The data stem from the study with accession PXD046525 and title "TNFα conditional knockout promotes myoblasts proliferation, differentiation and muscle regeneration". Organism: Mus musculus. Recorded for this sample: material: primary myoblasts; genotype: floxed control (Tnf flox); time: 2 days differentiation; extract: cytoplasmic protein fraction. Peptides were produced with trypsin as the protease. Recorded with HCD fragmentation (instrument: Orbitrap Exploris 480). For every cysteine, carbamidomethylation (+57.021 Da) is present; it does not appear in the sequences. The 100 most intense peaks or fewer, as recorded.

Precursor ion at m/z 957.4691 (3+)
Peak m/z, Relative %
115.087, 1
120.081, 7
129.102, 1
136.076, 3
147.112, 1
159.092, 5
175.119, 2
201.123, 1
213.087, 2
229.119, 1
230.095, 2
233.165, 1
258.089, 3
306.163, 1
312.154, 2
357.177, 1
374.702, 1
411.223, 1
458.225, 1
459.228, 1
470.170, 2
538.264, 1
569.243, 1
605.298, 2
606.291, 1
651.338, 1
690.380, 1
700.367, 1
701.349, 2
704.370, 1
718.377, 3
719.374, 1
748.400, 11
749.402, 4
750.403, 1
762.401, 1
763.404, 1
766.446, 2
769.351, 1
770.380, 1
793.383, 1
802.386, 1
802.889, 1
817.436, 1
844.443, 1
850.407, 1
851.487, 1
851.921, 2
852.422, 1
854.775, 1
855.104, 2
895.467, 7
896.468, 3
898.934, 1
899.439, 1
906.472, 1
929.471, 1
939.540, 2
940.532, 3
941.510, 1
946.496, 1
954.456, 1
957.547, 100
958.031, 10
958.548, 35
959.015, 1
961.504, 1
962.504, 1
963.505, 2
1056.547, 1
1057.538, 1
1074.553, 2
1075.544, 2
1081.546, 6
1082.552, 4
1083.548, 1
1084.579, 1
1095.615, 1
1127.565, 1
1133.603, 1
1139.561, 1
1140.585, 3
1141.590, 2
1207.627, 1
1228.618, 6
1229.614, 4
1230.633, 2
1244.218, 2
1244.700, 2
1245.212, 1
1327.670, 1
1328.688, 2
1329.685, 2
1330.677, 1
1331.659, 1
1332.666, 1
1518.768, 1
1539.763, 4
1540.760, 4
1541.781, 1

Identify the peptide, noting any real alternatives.
1) IFTENIVEQPCPDVFWFPIFSER (prob. 99%)

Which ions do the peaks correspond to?
175.119 y1 | 538.264 y4 | 651.338 y5 | 748.400 y6 | 374.702 y6 2+ | 895.467 y7 | 1081.546 y8 | 1228.618 y9 | 1327.670 y10 | 1539.763 y12 | 770.380 y12 2+ | 850.407 y13 2+ | 898.934 y14 2+ | 605.298 b5 | 718.377 b6 | 817.436 b7 | 946.496 b8 | 1074.553 b9 | 606.291 y9-NH3 2+ | 954.456 y15-NH3 2+ | 700.367 b6-H2O | 701.349 b6-NH3 | 929.471 b8-NH3 | 1056.547 b9-H2O | 1057.538 b9-NH3 | 233.165 a2 | 690.380 a6 | 201.123 internal VE-CO | 213.087 internal PD | 229.119 internal VE | 230.095 internal PC-CO | 258.089 internal PC | 312.154 internal PDV | 357.177 internal ENI | 458.225 internal TENI | 459.228 internal PDVF | 470.170 internal PCPD | 569.243 internal PCPDV | 120.081 Imm-F | 159.092 Imm-W | 719.374 b6 isotope | 749.402 y6 isotope | 750.403 y6 2nd isotope | 896.468 y7 isotope | 899.439 y14 2+ isotope | 1082.552 y8 isotope | 1083.548 y8 2nd isotope | 1229.614 y9 isotope | 1540.760 y12 isotope

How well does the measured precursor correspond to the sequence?
Computed m/z 957.4668, giving +2.4 ppm error.

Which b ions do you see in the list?
b5, b6, b7, b8 and b9.

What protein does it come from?
Procollagen-lysine,2-oxoglutarate 5-dioxygenase 2 (Plod2, Q9R0B9), residues 552 to 574.